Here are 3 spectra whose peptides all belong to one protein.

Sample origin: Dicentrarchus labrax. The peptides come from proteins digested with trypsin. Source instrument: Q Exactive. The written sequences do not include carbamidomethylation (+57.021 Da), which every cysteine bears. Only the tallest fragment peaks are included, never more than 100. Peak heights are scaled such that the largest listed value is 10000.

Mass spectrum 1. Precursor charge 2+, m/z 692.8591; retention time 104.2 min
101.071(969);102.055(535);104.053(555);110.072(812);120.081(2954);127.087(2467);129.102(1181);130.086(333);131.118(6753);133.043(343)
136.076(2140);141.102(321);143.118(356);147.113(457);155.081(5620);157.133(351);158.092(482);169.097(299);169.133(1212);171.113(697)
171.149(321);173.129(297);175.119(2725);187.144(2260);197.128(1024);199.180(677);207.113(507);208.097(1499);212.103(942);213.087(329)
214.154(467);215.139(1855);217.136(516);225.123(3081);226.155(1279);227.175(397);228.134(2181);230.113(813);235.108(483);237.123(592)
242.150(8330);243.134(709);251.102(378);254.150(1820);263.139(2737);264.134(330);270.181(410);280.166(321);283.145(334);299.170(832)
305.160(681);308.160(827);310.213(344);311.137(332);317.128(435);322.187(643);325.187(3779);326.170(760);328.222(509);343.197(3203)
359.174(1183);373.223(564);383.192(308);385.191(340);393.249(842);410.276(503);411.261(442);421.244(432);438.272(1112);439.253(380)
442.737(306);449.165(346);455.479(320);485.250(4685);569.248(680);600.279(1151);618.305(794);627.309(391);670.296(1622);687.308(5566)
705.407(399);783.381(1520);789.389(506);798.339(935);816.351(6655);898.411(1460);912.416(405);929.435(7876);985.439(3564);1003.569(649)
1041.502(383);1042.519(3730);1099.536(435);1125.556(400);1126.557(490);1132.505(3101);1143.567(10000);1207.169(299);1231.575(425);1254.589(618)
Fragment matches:
* 175.119 = y1
* 322.187 = y2
* 485.250 = y3
* 600.279 = y4
* 687.308 = y5
* 816.351 = y6
* 929.435 = y7
* 1042.519 = y8
* 1143.567 = y9
* 242.150 = b2
* 343.197 = b3
* 158.092 = y1-17
* 305.160 = y2-17
* 798.339 = y6-18
* 912.416 = y7-17
* 1125.556 = y9-18
* 1254.589 = y10-17
* 627.309 = y10-18^2
* 225.123 = b2-17
* 325.187 = b3-18
* 326.170 = b3-17
* 438.272 = b4-18
* 439.253 = b4-17
* 214.154 = a2
* 187.144 = int(TL-28)
* 197.128 = int(TL-18)
* 199.180 = int(LL-28)
* 212.103 = int(QT-18)
* 215.139 = int(TL)
* 227.175 = int(LL)
* 230.113 = int(QT)
* 243.134 = int(LE)
* 283.145 = int(YF-28)
* 310.213 = int(TLL-18)
* 311.137 = int(YF)
* 328.222 = int(TLL)
* 101.071 = immonium Q
* 102.055 = immonium E
* 120.081 = immonium F
* 136.076 = immonium Y
* 1126.557 = y9-18+i
Best match: LQTLLESDYFR
Certainty: 0.99

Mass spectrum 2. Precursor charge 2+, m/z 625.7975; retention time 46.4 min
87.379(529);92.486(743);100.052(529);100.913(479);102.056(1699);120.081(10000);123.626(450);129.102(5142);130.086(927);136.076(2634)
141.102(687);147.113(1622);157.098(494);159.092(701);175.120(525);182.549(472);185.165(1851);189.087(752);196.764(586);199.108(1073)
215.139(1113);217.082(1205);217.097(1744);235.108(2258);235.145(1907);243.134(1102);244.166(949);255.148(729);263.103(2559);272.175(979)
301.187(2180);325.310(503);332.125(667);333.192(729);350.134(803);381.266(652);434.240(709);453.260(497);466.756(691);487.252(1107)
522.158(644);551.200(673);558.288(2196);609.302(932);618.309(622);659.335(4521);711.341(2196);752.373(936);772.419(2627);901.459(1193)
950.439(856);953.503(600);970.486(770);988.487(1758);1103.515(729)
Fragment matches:
* 147.113 = y1
* 244.166 = y2
* 301.187 = y3
* 487.252 = y5
* 558.288 = y6
* 659.335 = y7
* 772.419 = y8
* 901.459 = y9
* 988.487 = y10
* 1103.515 = y11
* 263.103 = b2
* 350.134 = b3
* 129.102 = y1-18
* 130.086 = y1-17
* 970.486 = y10-18
* 332.125 = b3-18
* 235.108 = a2
* 189.087 = int(SE-28)
* 215.139 = int(LT)
* 217.082 = int(SE)
* 243.134 = int(EL)
* 102.056 = immonium E
* 120.081 = immonium F
Best match: FDSELTAGEGPK
Certainty: 0.99

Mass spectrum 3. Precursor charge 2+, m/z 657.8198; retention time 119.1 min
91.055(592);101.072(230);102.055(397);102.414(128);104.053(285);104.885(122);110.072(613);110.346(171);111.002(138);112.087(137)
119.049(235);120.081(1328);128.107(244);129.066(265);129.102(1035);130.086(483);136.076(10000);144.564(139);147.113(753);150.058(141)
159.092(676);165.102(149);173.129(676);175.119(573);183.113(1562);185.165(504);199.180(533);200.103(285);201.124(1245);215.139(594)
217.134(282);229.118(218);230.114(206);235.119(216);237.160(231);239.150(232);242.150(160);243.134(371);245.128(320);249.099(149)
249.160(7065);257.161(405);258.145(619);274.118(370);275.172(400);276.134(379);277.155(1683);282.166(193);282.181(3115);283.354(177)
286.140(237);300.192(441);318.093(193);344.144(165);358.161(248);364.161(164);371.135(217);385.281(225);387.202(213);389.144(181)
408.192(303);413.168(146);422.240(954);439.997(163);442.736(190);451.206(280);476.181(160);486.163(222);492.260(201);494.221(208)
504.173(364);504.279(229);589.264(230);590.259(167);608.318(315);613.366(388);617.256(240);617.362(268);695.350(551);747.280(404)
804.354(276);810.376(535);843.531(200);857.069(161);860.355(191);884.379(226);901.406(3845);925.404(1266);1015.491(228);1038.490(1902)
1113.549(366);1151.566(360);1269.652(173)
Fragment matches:
* 147.113 = y1
* 275.172 = y2
* 422.240 = y3
* 608.318 = y4
* 695.350 = y5
* 810.376 = y6
* 925.404 = y7
* 1038.490 = y8
* 1151.566 = y9
* 277.155 = b2
* 129.102 = y1-18
* 130.086 = y1-17
* 257.161 = y2-18
* 258.145 = y2-17
* 249.160 = a2
* 201.124 = int(LD-28)
* 229.118 = int(LD)
* 274.118 = int(SW)
* 276.134 = int(FQ)
* 318.093 = int(DDS)
* 344.144 = int(LDD)
* 371.135 = int(DSW-18)
* 389.144 = int(DSW)
* 504.173 = int(DDSW)
* 101.072 = immonium Q
* 120.081 = immonium F
* 136.076 = immonium Y
* 159.092 = immonium W
Best match: YLLDDSWFQK
Certainty: 0.99

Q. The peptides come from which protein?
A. ERO1-like protein alpha (ero1a, A0A8C4HE41).

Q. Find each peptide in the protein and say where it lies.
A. LQTLLESDYFR (51-61), YLLDDSWFQK (254-263), FDSELTAGEGPK (276-287).

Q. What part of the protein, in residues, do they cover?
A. Coverage by residue: 33 of 457 (7%).